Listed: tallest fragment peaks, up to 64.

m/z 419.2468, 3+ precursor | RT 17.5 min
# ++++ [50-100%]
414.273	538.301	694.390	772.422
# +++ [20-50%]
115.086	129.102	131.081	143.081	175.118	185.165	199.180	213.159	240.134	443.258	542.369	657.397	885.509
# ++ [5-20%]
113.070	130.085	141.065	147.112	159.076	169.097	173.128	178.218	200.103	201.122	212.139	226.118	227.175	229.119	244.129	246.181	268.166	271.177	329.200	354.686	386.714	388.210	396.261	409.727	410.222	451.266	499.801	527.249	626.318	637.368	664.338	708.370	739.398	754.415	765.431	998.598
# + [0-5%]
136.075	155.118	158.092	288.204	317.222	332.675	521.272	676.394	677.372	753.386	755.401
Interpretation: GTVLIDDKPAVK
Estimated confidence: almost certain
Modifications: none; Formula: C56H98N14O18; Precursor mass error: +0.2 ppm; Share of listed intensity explained: 44%; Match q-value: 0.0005; Neutral mass: 1254.719 Da
Marked peaks: {"129.10": "y1-18", "130.09": "y1-17", "131.08": "a2", "141.07": "b2-18", "147.11": "y1", "159.08": "b2", "240.13": "b3-18", "246.18": "y2", "268.17": "internal PAV", "317.22": "y3", "329.20": "y6^2", "386.71": "y7^2", "396.26": "y4-18", "414.27": "y4", "443.26": "y8^2", "499.80": "y9^2", "542.37": "y5", "657.40": "y6", "754.42": "y7-18", "755.40": "y7-17", "772.42": "y7", "885.51": "y8", "998.60": "y9"}

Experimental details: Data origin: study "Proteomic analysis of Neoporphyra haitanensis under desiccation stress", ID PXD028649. The sample under study is from Pyropia haitanensis. Recorded for this sample: material: thalli; treatment: desiccation to 5% relative water content. Digestion protease: trypsin. These are HCD spectra acquired on Orbitrap Fusion Lumos.